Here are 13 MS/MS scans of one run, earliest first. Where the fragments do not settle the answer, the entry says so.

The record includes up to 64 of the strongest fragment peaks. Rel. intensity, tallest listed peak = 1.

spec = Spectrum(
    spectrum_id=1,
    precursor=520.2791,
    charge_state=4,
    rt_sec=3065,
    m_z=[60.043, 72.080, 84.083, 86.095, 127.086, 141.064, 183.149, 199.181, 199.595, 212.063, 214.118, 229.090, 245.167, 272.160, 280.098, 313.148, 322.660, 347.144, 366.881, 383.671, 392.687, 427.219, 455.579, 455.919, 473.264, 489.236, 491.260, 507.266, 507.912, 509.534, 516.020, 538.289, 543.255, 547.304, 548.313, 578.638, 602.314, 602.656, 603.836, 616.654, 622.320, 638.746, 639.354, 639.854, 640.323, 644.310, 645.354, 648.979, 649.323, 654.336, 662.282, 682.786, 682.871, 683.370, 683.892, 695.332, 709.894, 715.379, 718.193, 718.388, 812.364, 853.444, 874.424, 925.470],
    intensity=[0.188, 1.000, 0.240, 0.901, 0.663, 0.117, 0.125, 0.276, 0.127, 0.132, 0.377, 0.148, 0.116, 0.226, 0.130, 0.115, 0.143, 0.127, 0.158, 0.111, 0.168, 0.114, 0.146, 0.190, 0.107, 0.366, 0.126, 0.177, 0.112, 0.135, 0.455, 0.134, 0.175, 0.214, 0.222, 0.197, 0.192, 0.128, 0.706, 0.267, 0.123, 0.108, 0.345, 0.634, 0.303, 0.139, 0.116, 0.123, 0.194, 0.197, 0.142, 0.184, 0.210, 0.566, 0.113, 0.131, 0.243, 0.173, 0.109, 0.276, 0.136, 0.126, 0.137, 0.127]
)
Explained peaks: 60.04 is immonium S, 72.08 is immonium V, 86.10 is immonium L/I, 214.12 is b2, 272.16 is int. SAL, 313.15 is b6-H2O^2+, 392.69 is b8-NH3^2+, 455.58 is y11^3+, 516.02 is parent-NH3^4+, 538.29 is y8-H2O^2+, 547.30 is y8^2+, 603.84 is y9^2+, 622.32 is y16^3+, 639.35 is y10^2+, 682.87 is y11^2+, 709.89 is y12-NH3^2+, 715.38 is y5, 718.39 is y12^2+
Sequence: VNNSGK(carb)ASALIQHEWRPK, tentative

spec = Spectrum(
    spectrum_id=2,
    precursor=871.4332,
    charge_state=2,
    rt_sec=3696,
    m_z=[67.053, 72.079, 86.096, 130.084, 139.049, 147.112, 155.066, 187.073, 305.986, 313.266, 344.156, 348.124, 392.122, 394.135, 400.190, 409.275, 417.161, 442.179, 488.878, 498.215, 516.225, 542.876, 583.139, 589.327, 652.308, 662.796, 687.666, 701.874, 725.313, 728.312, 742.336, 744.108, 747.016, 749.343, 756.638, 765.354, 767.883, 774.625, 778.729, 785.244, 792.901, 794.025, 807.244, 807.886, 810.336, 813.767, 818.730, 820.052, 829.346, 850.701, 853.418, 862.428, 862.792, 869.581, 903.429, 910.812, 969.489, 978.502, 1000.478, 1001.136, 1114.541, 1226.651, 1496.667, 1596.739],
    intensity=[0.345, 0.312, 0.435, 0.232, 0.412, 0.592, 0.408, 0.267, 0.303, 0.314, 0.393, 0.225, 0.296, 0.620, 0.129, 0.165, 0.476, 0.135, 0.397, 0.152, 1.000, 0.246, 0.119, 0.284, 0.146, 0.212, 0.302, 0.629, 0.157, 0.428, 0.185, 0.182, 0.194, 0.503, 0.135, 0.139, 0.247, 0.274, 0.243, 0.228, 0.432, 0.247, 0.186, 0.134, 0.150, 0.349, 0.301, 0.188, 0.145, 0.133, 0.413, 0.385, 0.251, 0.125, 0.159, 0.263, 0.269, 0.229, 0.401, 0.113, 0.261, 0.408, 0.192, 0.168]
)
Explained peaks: 72.08 is immonium V, 86.10 is immonium L/I, 130.08 is y1-NH3, 147.11 is y1, 187.07 is b2, 344.16 is int. GGTQ, 417.16 is b4, 498.22 is b5-H2O, 516.23 is b5, 589.33 is y6, 862.43 is parent-H2O^2+, 903.43 is y8, 1000.48 is y9, 1226.65 is y11, 1496.67 is b14
Sequence: EGETVLLPEYGGTQVK plus a sodium ion in place of a proton (+21.982 Da), site not determined, good

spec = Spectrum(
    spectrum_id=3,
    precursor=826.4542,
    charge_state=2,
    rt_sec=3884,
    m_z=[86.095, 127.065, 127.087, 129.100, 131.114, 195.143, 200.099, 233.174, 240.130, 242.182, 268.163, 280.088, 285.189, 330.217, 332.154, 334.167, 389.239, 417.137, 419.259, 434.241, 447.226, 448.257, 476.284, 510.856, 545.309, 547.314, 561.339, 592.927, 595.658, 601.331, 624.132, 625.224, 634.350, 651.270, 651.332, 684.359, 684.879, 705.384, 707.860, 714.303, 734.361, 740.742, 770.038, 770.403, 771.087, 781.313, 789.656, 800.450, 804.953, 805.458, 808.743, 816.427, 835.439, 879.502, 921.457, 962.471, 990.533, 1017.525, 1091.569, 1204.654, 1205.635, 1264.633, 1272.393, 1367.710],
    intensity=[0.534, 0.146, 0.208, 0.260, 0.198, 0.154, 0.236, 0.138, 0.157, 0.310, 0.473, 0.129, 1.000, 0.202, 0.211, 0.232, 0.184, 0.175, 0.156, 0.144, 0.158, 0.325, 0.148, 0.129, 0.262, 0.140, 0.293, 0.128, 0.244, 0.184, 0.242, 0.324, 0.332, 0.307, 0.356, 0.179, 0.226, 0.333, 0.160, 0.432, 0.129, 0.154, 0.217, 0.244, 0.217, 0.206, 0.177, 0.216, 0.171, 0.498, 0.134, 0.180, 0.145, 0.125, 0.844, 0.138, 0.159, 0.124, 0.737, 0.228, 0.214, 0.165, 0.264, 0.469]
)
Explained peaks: 86.10 is immonium L/I, 268.16 is b2-NH3, 285.19 is b2, 448.26 is b3, 476.28 is y4, 547.31 is y5, 561.34 is b4, 601.33 is b5-NH3, 634.35 is y6, 684.36 is y13^2+, 705.38 is y7, 816.43 is y8-H2O, 921.46 is y9, 1017.53 is y10-NH3, 1091.57 is y11, 1204.65 is y12, 1367.71 is y13
Sequence: IK(carb)YIGLSEASASTIR, good
PTMs: carbamylation on K2

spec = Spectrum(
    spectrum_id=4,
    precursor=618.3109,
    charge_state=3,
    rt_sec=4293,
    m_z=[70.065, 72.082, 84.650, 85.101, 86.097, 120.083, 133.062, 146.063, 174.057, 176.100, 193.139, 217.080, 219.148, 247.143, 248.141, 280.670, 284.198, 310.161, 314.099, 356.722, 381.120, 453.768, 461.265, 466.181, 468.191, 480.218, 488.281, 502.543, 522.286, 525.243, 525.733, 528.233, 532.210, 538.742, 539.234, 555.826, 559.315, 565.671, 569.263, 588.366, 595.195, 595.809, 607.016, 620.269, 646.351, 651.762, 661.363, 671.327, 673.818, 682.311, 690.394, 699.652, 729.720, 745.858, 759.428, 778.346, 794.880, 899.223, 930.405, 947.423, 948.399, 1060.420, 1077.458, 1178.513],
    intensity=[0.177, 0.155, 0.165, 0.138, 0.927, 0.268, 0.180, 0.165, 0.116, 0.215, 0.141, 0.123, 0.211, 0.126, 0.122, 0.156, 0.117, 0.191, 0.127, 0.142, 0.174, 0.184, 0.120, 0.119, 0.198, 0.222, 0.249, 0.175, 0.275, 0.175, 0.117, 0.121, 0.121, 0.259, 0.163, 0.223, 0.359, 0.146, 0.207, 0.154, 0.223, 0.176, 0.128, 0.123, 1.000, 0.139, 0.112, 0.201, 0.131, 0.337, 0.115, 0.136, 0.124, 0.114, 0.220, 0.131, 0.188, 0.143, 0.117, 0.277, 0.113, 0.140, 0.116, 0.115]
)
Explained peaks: 72.08 is immonium V, 86.10 is immonium L/I, 120.08 is immonium F, 219.15 is a2, 247.14 is b2, 488.28 is y4, 538.74 is b9-H2O^2+, 539.23 is b9-NH3^2+, 559.32 is y5, 646.35 is y6, 759.43 is y7, 794.88 is y14-H2O^2+, 930.41 is b8-NH3, 947.42 is b8, 1077.46 is b9-NH3
Sequence: VFDK(carb)DQNGFISAAELR, speculative

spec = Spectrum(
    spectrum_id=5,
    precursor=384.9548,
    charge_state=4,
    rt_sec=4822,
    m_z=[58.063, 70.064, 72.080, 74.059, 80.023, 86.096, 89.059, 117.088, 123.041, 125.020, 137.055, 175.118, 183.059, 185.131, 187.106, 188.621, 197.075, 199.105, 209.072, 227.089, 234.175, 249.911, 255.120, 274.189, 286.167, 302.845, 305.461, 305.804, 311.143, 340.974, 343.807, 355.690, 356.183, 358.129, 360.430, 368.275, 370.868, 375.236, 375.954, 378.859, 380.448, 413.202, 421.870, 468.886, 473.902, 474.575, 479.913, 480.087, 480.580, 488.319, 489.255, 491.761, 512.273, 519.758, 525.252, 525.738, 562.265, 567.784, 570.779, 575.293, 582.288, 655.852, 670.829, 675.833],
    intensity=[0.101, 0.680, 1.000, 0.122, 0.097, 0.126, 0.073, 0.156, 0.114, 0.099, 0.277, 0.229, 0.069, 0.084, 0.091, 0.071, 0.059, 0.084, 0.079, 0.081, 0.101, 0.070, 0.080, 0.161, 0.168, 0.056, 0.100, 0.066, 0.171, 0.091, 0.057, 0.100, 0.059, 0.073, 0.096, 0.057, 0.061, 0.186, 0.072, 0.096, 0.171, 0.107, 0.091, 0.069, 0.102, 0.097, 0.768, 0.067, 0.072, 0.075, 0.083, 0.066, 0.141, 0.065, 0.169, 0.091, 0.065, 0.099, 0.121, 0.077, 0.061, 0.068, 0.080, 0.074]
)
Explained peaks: 70.06 is immonium P, 72.08 is immonium V, 86.10 is immonium L/I, 175.12 is y1, 274.19 is y2, 375.24 is y3, 380.45 is parent-H2O^4+, 413.20 is int. PTVD, 488.32 is y4, 512.27 is b5, 562.27 is y10-NH3^2+, 570.78 is y10^2+
Sequence: VPTVDVSVVDLTVR plus a potassium ion in place of a proton (+37.956 Da), site not determined, tentative

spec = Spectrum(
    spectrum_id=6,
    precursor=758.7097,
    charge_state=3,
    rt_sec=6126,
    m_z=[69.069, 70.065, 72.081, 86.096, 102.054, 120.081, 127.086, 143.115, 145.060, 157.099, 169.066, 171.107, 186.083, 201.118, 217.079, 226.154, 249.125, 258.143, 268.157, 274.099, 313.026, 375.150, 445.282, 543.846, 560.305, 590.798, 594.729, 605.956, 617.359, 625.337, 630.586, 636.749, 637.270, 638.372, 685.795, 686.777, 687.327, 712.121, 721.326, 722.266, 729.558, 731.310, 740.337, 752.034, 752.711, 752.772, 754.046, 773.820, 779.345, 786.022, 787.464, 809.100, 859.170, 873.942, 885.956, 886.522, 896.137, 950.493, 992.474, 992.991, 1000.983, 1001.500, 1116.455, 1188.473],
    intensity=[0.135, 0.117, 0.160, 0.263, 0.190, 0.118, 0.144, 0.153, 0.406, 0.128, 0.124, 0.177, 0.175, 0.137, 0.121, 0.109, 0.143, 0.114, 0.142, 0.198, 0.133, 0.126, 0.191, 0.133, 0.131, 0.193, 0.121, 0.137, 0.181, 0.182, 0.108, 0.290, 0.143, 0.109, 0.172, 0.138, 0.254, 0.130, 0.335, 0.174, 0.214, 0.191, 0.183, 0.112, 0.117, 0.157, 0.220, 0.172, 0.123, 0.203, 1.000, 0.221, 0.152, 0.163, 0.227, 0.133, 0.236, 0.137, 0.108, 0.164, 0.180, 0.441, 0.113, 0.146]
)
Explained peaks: 72.08 is immonium V, 86.10 is immonium L/I, 102.05 is immonium E, 120.08 is immonium F, 145.06 is b2, 274.10 is b3, 375.15 is b4, 445.28 is y4, 617.36 is y6, 752.71 is parent-H2O^3+, 787.46 is y8, 885.96 is y17^2+, 886.52 is y9, 950.49 is y18^2+, 1188.47 is b11
Sequence: SGETEDTFIADLSVGLATGQIK with a sodium ion in place of a proton (+21.982 Da) (unlocalised), tentative

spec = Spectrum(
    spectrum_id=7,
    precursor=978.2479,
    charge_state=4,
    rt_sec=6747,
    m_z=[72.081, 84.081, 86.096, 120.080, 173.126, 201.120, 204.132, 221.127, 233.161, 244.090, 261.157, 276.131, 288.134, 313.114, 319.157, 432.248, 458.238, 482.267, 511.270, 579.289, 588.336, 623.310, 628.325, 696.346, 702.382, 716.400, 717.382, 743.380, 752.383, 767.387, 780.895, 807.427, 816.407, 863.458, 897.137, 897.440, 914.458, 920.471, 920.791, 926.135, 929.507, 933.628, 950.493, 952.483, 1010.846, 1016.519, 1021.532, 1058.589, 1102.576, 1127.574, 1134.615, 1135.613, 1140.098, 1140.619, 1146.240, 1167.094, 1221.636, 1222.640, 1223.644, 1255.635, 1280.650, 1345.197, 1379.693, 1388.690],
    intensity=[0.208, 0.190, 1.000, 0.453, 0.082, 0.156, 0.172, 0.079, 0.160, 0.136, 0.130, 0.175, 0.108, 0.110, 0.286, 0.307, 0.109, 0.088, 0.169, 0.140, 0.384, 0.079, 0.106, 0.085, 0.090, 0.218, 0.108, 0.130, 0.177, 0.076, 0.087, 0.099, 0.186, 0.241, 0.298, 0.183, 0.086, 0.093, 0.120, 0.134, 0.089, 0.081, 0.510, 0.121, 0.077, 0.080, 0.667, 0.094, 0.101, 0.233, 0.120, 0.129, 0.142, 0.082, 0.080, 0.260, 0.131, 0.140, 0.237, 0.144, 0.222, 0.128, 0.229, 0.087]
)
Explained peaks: 72.08 is immonium V, 84.08 is immonium K-NH3, 86.10 is immonium L/I, 120.08 is immonium F, 204.13 is y2, 233.16 is a2, 261.16 is b2, 319.16 is y3, 432.25 is y4, 458.24 is b4-H2O, 511.27 is y10^2+, 588.34 is y6, 628.33 is b11^2+, 716.40 is y7, 743.38 is b13-H2O^2+, 752.38 is b13^2+, 780.90 is b14^2+, 816.41 is b15^2+, 863.46 is y8, 926.14 is b25^3+, 950.49 is y9, 1016.52 is b28^3+, 1021.53 is y10, 1102.58 is b20^2+, 1134.62 is y11, 1135.61 is y11 isotope, 1140.10 is y21^2+, 1167.09 is b21^2+, 1221.64 is y12, 1222.64 is y12 isotope, 1223.64 is b22^2+, 1255.64 is b11, 1280.65 is b23^2+, 1379.69 is b25-H2O^2+, 1388.69 is b25^2+
Sequence: FLSQPFHVAEVFTGAPGK(fo)YVELNESIASFQGVLDGK, tentative

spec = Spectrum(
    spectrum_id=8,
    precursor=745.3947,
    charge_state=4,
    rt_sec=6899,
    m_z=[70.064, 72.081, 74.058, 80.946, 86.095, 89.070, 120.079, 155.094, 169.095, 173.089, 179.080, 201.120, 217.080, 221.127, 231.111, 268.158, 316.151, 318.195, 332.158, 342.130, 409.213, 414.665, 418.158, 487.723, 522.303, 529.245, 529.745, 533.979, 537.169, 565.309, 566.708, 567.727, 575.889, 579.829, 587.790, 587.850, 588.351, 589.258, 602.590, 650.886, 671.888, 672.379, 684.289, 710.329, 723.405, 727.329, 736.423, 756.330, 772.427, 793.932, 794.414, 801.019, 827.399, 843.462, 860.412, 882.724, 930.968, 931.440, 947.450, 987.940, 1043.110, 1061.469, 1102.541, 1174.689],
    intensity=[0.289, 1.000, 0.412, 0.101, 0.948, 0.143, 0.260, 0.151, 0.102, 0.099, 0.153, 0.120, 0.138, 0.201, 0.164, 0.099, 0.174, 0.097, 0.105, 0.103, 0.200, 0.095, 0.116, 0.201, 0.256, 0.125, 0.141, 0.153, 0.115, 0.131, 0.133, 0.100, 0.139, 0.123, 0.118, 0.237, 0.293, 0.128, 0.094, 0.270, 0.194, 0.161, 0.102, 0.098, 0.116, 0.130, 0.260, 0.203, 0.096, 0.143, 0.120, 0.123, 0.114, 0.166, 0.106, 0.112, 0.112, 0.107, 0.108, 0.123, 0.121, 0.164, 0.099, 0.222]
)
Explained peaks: 70.06 is immonium P, 72.08 is immonium V, 74.06 is immonium T, 86.10 is immonium L/I, 120.08 is immonium F, 169.10 is int. PA, 217.08 is int. DT, 316.15 is b3, 318.20 is y5^2+, 342.13 is int. DEP, 409.21 is y3, 418.16 is int. DTNS, 522.30 is y4, 587.85 is y10^2+, 588.35 is y10^2+ isotope, 671.89 is y12^2+, 727.33 is b7-NH3, 736.42 is y6, 793.93 is y14^2+, 843.46 is y15^2+, 1174.69 is y10
Sequence: VDTNSNLFTTVTVDEPAPGLK(carb)TILSFR, speculative

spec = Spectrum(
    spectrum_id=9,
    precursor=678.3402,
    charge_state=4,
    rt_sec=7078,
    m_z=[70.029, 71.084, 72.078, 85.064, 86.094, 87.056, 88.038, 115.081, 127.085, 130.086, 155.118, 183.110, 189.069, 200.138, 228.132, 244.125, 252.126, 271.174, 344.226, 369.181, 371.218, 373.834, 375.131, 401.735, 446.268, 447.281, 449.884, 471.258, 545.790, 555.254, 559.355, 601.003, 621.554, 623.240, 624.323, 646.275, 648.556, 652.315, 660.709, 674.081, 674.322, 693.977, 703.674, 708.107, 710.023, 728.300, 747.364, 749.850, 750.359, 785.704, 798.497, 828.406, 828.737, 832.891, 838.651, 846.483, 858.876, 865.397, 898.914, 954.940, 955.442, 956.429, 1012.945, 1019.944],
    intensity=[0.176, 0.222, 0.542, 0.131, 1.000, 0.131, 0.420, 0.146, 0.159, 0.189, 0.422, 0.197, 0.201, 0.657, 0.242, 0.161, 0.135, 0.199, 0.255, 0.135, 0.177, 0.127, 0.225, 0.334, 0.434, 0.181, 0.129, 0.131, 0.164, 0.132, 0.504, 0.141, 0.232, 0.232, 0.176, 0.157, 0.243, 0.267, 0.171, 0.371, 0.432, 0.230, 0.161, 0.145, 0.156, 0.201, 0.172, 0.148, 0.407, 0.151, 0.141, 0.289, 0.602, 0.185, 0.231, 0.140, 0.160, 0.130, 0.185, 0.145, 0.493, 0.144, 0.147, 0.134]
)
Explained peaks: 72.08 is immonium V, 86.09 is immonium L/I, 87.06 is a1, 88.04 is immonium D, 200.14 is a2, 228.13 is b2, 271.17 is y5-H2O^2+, 344.23 is y6^2+, 401.74 is y7^2+, 446.27 is y4, 559.36 is y5, 621.55 is y22^4+, 674.08 is parent-NH3^4+, 747.36 is y20^3+, 785.70 is y21^3+, 828.41 is y22^3+, 828.74 is y22^3+ isotope, 858.88 is y15^2+
Sequence: NLQDIIAILGMDELSEDDKLTVAR + a calcium ion in place of two protons (+37.947 Da) (site open), speculative

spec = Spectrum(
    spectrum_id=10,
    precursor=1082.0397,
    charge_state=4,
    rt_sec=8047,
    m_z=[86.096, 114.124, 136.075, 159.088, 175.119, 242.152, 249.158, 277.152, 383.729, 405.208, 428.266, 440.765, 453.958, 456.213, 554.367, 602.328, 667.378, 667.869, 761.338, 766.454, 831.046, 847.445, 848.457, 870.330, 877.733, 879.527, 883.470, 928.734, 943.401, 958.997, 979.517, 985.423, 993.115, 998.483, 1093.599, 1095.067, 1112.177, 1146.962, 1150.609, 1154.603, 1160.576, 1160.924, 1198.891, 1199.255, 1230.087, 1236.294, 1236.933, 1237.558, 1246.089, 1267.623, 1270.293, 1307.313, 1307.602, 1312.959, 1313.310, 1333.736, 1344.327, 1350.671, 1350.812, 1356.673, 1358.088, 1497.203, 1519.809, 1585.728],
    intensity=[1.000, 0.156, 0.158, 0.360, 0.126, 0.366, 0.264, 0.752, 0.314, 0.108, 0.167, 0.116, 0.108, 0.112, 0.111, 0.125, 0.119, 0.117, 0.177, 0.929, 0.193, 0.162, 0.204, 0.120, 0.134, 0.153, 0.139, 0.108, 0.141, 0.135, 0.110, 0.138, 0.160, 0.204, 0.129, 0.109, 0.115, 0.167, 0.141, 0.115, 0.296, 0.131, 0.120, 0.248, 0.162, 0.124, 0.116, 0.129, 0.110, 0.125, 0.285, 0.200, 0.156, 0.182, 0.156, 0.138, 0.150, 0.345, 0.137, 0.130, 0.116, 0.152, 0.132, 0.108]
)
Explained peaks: 86.10 is immonium L/I, 136.08 is immonium Y, 175.12 is y1, 249.16 is a2, 277.15 is b2, 383.73 is y7^2+, 428.27 is y4, 602.33 is b5-NH3, 667.38 is y12^2+, 766.45 is y7, 847.45 is b7, 879.53 is y8, 1093.60 is y19^2+, 1236.29 is y32^3+, 1237.56 is b21-NH3^2+, 1246.09 is b21^2+, 1333.74 is y12, 1519.81 is y13
Sequence: LYIQTLDPADEDKFDFDILDTTTIWPEDLIPLQPVGR and a sodium ion in place of a proton (+21.982 Da), position not fixed by the fragments, tentative

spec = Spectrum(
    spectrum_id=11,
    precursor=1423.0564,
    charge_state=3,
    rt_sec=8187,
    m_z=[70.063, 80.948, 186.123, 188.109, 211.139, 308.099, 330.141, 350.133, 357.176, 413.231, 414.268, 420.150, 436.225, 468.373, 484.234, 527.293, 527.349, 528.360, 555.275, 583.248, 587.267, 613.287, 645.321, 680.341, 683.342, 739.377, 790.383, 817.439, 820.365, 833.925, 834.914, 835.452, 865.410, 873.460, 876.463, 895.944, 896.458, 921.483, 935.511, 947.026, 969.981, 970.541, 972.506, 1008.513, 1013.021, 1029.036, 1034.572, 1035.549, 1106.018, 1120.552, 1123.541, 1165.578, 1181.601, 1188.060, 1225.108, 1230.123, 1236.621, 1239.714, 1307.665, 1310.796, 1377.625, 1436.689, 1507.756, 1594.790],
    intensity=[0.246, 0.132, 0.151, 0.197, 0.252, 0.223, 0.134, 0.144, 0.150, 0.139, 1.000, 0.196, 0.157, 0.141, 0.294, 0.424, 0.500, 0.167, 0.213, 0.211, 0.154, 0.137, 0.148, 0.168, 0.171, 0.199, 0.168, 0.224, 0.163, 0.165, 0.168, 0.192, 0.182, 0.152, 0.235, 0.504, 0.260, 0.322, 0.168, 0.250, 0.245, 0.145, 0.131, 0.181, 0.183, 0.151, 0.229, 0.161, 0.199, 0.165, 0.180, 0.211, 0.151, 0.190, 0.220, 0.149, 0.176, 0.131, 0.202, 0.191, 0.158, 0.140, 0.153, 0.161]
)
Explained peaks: 70.06 is immonium P, 186.12 is y2-H2O, 350.13 is int. YGE, 357.18 is int. LEN, 414.27 is y4, 527.29 is b5, 527.35 is y5, 555.28 is int. PVSAEA, 645.32 is y12-H2O^2+, 739.38 is b7, 817.44 is y7-NH3, 833.93 is b15^2+, 895.94 is y17^2+, 921.48 is y8, 935.51 is b9, 947.03 is b17^2+, 1008.51 is y9, 1013.02 is y19^2+, 1034.57 is b10, 1106.02 is y21^2+, 1123.54 is y10, 1230.12 is b22-NH3^2+, 1236.62 is y11, 1307.67 is y12, 1436.69 is y13, 1507.76 is y14, 1594.79 is y15
Sequence: AAIRDPDPVVFLENELLYGESFPVSAEALDSSFC(cam)LPIGK isolated at M+1, fair

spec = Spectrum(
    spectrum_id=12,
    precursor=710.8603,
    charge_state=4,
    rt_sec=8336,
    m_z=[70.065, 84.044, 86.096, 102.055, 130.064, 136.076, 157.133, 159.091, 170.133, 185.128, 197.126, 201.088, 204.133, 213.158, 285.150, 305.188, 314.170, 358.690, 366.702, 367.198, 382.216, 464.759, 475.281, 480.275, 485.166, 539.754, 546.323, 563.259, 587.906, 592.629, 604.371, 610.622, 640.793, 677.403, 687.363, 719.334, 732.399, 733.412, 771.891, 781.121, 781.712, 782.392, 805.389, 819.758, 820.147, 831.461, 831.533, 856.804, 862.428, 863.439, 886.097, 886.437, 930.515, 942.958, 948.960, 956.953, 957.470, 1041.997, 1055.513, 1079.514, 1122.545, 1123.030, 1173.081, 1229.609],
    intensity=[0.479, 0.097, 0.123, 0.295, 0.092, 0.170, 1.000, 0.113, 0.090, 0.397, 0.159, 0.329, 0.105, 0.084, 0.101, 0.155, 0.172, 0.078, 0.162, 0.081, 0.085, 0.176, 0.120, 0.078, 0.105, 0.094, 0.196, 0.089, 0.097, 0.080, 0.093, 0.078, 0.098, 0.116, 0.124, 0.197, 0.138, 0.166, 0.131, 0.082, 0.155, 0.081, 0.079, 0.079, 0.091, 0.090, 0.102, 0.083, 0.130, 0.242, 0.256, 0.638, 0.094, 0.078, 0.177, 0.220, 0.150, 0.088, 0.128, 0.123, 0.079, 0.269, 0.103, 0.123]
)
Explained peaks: 70.07 is immonium P, 84.04 is immonium E-H2O, 86.10 is immonium L/I, 102.06 is immonium E, 136.08 is immonium Y, 157.13 is a2, 159.09 is immonium W, 185.13 is b2, 204.13 is y2, 314.17 is int. IAE, 366.70 is y7^2+, 367.20 is b4-H2O, 464.76 is y9^2+, 475.28 is y5, 480.28 is b5-H2O, 539.75 is y10-NH3^2+, 546.32 is y6, 732.40 is y7, 831.46 is y8, 1122.55 is y20^2+
Sequence: AIAELVSDWTNVVLAYEPVWAIGTGK plus a calcium ion in place of two protons (+37.947 Da), site not determined, tentative

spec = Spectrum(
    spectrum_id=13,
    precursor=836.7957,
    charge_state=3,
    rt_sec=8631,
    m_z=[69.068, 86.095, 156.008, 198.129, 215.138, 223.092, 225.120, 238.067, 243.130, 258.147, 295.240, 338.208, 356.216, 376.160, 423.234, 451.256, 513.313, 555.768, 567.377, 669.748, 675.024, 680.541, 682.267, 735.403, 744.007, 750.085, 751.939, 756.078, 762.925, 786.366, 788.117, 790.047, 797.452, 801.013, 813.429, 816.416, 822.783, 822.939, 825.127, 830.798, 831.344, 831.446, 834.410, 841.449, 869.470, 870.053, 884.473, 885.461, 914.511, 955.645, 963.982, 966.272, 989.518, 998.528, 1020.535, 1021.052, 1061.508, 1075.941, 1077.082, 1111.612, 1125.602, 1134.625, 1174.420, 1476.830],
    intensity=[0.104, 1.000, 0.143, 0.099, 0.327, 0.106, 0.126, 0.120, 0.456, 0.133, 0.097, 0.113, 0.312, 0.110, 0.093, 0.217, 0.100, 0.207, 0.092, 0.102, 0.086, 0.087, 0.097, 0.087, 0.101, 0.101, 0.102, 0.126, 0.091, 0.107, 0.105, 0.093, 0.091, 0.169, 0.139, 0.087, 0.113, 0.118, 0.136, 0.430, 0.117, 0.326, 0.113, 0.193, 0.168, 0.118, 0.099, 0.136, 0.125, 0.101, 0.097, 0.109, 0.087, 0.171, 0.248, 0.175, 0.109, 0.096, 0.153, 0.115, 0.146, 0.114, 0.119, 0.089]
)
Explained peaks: 86.10 is immonium L/I, 215.14 is a2, 225.12 is b2-H2O, 243.13 is b2, 338.21 is b3-H2O, 356.22 is b3, 423.23 is y3, 756.08 is y21^3+, 816.42 is b7-H2O, 830.80 is parent-H2O^3+, 963.98 is y18^2+, 1020.54 is y19^2+, 1077.08 is y20^2+, 1476.83 is y14
Sequence: ELLLLDVTPLSLGIETLGGIFTR plus a potassium ion in place of a proton (+37.956 Da), site not determined, tentative

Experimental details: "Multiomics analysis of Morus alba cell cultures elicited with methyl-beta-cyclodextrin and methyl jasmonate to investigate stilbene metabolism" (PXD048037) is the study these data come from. The sample was taken from Morus alba. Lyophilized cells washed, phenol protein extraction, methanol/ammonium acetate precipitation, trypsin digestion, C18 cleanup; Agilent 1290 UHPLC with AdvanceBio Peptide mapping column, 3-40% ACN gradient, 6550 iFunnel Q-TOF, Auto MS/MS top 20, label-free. The sample: material: suspension culture cells; extract: total protein, phenol extraction, tryptic digest. Digestion protease: trypsin. For these measurements the instrument was 6550 iFunnel Q-TOF LC/MS and fragmentation was done by CID.